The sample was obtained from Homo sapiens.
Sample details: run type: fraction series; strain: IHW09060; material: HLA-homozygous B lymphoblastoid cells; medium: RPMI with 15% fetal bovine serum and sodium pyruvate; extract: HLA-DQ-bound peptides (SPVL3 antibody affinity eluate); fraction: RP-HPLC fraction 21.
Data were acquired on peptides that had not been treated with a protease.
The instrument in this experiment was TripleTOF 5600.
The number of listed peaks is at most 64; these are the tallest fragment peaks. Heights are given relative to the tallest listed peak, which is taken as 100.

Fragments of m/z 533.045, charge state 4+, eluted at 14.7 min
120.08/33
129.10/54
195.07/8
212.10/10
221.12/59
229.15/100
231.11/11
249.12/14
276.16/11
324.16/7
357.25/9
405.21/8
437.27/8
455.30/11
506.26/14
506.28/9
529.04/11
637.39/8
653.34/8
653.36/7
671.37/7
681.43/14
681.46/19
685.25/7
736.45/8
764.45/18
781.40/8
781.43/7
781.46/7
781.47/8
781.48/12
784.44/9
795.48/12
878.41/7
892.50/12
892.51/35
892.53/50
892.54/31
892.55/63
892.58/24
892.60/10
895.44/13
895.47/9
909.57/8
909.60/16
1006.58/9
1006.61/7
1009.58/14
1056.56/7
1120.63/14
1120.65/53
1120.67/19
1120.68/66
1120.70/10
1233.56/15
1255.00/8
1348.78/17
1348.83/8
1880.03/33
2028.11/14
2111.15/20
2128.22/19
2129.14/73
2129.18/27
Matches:
1. TFKEFQNNPNPRSLVKPI | 99%
Theoretical neutral mass: 2128.1429 Da
Matched intensity: 42%
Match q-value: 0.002
Explained peaks:
* 229.15 = y2
* 357.25 = y3
* 909.60 = y8
* 455.30 = y8 2+
* 1120.68 = y10
* 1348.78 = y12
* 2028.11 = y17
* 249.12 = b2
* 506.26 = b4
* 653.34 = b5
* 781.40 = b6
* 895.44 = b7
* 795.48 = y7-NH3
* 892.55 = y8-NH3
* 1006.61 = y9-NH3
* 231.11 = b2-H2O
* 878.41 = b7-NH3
* 221.12 = a2
* 2129.18 = precursor
* 405.21 = FKE internal
* 120.08 = immonium F